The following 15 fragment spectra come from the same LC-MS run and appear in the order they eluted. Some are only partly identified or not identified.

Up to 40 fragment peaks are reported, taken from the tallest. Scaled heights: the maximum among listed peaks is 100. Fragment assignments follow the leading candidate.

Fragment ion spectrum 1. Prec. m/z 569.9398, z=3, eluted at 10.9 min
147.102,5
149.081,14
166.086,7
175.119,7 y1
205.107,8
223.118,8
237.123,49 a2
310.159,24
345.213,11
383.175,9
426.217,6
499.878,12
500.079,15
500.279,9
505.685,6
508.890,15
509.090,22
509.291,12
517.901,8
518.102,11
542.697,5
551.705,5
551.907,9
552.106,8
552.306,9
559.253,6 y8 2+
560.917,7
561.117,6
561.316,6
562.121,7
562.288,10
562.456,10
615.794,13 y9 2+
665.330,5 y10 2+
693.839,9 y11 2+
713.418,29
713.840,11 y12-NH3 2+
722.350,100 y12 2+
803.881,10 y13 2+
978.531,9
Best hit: TYGGVLC(cam)HSC(cam)LRER
ID confidence: almost certain
Neutral mass: 1706.798 Da

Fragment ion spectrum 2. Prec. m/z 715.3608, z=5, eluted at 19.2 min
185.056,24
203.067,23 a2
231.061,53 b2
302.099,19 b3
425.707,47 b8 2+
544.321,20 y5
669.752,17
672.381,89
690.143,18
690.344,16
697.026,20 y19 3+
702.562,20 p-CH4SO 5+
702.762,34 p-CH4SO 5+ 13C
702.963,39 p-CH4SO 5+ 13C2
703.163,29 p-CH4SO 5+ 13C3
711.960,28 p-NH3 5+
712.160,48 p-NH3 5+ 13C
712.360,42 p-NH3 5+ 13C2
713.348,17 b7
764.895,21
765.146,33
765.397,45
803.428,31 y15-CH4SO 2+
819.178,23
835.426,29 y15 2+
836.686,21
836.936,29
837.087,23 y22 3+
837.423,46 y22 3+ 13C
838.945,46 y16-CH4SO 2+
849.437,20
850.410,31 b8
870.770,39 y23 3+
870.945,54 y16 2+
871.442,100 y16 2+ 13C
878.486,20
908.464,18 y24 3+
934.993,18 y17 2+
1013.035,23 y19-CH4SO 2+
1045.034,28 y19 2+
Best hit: DDASKPVHLTC(cam)FIGYKAGM(ox)THIVREADRPGSK
ID confidence: highly likely
Neutral mass: 3571.768 Da

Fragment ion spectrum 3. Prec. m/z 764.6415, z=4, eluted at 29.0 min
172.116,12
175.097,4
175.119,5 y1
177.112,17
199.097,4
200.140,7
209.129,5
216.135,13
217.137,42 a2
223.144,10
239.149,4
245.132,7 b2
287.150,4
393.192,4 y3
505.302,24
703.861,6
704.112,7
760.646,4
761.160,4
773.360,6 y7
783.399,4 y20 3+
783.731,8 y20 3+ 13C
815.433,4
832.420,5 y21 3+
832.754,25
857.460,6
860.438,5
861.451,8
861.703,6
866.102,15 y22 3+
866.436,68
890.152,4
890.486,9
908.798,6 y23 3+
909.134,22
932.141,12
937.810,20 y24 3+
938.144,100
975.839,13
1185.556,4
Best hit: MISKTFYQQLRSSERQSLVGPPESMR
ID confidence: highly likely
Protein's organism: Drosophila melanogaster
Neutral mass: 3054.537 Da

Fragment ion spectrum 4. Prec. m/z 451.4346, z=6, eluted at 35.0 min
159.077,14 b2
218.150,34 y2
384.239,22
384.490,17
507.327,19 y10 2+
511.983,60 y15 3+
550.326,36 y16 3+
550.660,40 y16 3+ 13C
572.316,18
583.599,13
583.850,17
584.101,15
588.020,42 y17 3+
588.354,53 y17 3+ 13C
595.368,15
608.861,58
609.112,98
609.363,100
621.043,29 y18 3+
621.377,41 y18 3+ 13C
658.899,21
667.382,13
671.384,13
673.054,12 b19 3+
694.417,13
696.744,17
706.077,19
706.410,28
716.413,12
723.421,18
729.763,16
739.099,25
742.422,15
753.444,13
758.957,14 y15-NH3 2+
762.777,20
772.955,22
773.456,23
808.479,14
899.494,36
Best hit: TGLTNRTVVIDGRGHLLGRLASVVAK
ID confidence: highly likely
Protein's organism: Drosophila melanogaster
Neutral mass: 2702.564 Da

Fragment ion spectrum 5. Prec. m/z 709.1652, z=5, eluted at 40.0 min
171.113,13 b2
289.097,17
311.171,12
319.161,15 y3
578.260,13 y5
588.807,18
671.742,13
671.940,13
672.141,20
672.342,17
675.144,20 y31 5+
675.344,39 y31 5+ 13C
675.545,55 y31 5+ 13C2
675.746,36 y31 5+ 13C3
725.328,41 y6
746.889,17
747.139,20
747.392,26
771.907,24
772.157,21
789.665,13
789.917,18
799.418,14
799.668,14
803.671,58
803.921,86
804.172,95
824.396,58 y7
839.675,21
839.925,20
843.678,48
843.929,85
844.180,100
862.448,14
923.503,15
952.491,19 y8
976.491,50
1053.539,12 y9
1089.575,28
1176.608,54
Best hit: GLC(cam)GAVHTGVARLIRGELAQDEANTKVFC(cam)VGDK
ID confidence: about even
Neutral mass: 3540.790 Da

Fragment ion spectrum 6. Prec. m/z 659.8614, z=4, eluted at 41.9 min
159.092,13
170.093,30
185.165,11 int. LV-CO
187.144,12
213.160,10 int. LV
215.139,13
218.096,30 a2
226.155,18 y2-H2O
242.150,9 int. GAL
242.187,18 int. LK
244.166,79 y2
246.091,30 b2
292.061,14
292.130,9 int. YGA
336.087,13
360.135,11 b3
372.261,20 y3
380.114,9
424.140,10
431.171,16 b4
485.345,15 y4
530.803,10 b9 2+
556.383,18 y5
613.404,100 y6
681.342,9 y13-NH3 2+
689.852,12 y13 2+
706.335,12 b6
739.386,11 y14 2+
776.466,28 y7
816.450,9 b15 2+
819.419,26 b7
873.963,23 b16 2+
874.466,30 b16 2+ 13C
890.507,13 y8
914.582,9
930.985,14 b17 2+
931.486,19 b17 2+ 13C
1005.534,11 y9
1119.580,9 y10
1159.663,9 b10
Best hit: NMNAKFLKLVVSATNDNYGALKPK
ID confidence: almost certain
Neutral mass: 2635.416 Da

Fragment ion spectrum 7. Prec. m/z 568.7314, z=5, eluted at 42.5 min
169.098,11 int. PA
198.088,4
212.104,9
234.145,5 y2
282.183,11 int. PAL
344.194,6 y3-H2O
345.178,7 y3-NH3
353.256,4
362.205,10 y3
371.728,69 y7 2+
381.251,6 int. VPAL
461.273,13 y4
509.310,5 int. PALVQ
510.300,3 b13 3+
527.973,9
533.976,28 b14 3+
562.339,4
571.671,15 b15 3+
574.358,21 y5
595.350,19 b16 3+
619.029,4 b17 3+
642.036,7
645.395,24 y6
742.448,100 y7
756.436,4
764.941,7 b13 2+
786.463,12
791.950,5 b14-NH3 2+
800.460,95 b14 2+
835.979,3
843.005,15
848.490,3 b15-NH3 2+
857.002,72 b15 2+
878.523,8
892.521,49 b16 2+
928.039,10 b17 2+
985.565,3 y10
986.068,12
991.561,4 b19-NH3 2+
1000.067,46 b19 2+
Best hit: KVNVNQRRYALVSAIAASGVPALVQSK
ID confidence: highly likely
Neutral mass: 2838.621 Da

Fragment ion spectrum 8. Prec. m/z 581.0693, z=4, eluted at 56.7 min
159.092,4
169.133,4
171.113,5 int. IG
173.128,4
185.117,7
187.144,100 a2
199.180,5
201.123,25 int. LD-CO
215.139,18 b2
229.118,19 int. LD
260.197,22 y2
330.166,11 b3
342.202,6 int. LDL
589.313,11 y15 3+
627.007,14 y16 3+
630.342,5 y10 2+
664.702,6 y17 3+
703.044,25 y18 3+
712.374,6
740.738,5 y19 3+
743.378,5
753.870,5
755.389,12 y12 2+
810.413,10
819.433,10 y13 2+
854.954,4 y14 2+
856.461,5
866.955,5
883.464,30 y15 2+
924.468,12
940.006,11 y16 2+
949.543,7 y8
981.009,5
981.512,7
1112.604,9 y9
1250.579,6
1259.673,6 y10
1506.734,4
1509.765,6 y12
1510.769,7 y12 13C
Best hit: TLDLIGAKSYFYFSRVAELK
ID confidence: almost certain
Neutral mass: 2320.248 Da

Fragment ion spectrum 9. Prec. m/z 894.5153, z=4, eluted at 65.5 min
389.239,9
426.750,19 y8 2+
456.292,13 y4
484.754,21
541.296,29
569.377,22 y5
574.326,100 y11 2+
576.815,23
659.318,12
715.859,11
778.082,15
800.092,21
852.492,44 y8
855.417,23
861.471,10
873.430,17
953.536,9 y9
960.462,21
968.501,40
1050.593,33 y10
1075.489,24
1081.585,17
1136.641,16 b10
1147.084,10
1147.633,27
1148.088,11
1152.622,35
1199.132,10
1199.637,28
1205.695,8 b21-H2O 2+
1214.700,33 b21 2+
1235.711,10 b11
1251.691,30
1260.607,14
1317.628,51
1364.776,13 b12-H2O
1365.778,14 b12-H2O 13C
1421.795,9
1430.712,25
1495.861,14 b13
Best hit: LLTQARPQLDVFLKYAKVELTPPTPADIPAIR
ID confidence: highly likely
Protein's organism: Drosophila melanogaster
Neutral mass: 3574.032 Da
Likely also present: MRYVAAYLLAVLGGKDSPANSDLEK/3 at m/z 894.47, with 389.239 y3, 855.417 b7, 873.430 y8, 960.462 y9, 968.501 b8, 1075.489 y10, 1081.585 b9, 1152.622 b10, 1251.691 b11, 1260.607 y12, 1317.628 y13, 1421.795 b13, 1430.712 y14

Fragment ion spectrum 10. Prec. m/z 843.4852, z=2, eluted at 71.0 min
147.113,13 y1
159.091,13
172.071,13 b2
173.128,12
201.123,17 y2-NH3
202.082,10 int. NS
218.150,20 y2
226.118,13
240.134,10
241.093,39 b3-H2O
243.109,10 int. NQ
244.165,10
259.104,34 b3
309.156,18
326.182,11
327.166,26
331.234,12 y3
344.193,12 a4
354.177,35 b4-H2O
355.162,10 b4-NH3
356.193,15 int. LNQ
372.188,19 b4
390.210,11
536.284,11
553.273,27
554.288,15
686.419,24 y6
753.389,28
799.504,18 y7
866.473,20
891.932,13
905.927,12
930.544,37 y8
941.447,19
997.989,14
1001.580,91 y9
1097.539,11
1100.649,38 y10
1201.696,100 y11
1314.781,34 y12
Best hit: GNSLITVAMLNQLIAK
ID confidence: almost certain
Neutral mass: 1684.956 Da

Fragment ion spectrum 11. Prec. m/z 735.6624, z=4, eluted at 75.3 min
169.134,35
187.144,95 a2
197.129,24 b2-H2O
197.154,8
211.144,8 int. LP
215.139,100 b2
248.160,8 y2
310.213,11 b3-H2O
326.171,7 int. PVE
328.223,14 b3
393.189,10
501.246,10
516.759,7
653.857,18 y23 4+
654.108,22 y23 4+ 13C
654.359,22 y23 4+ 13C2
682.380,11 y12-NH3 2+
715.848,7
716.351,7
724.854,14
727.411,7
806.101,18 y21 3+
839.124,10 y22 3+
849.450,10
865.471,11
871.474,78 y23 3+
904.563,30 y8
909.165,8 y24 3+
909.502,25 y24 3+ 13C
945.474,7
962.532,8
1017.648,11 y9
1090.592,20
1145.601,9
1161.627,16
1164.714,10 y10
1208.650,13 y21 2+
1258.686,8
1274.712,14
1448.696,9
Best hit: TLLPVETSRFQSISSEFLGLMKKVTK
ID confidence: highly likely
Protein's organism: Drosophila melanogaster
Neutral mass: 2938.620 Da

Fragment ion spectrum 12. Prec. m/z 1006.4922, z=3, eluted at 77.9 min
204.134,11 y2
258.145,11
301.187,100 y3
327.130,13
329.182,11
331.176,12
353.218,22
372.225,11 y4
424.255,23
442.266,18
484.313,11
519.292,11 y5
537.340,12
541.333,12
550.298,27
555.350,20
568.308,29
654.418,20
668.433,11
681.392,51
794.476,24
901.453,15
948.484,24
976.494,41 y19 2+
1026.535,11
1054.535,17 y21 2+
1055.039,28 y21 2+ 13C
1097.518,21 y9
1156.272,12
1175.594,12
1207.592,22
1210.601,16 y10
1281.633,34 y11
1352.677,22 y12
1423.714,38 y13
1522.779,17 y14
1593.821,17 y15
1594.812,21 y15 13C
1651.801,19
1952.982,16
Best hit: LDAGTFGTM(ox)GVGPGFAVAAALFC(cam)RDFAPGK
ID confidence: highly likely
Protein's organism: Drosophila melanogaster
Neutral mass: 3016.455 Da

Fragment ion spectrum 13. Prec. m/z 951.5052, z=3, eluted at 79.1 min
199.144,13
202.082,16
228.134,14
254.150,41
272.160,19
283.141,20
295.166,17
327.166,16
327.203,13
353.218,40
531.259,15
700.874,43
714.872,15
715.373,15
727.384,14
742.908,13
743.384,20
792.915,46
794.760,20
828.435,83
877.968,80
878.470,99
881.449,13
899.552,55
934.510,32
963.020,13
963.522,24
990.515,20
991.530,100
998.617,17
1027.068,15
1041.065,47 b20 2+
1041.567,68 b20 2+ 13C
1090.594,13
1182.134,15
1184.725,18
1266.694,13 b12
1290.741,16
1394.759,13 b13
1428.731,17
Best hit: ALALDLVRGEIDQVAGVVNM(ox)SWVQPR
ID confidence: about even
Neutral mass: 2851.494 Da

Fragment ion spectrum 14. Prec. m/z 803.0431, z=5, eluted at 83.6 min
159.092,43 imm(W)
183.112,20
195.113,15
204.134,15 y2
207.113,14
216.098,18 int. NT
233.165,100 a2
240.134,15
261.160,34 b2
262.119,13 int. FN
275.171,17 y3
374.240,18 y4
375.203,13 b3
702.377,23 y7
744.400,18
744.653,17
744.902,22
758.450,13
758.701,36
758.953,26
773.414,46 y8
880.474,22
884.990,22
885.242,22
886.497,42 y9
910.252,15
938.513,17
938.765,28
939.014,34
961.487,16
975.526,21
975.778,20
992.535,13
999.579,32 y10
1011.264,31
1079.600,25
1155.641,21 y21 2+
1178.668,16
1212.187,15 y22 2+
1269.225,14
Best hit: IFNTWM(ox)GDPGKVLLLEEVVKVIQEEKLLANVDVAGK
ID confidence: highly likely
Protein's organism: Drosophila melanogaster
Neutral mass: 4010.179 Da

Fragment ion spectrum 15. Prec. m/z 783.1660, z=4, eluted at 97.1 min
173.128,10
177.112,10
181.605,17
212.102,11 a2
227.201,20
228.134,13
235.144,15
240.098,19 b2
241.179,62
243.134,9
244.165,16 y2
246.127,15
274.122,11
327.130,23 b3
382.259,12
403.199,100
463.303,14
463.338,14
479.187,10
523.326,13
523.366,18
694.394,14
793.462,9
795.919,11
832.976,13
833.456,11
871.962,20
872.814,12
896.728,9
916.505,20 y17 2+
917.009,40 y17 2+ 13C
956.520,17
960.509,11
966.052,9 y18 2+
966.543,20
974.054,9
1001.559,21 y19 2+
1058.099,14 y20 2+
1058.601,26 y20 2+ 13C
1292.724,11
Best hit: (pyro)-QQSSTVQC(cam)ILAVGDVISKQMVKFAGNIPK
ID confidence: highly likely
Protein's organism: Drosophila melanogaster
Neutral mass: 3128.635 Da

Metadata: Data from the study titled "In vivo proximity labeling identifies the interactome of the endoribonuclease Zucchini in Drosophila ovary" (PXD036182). Species: Drosophila melanogaster. Conditions of this sample: material: ovary; genotype: transgenic Zucchini-TurboID; treatment: bait: Zucchini-TurboID; extract: streptavidin-enriched biotinylated peptides. Peptides were generated by digestion with trypsin. These are HCD spectra acquired on Orbitrap Eclipse.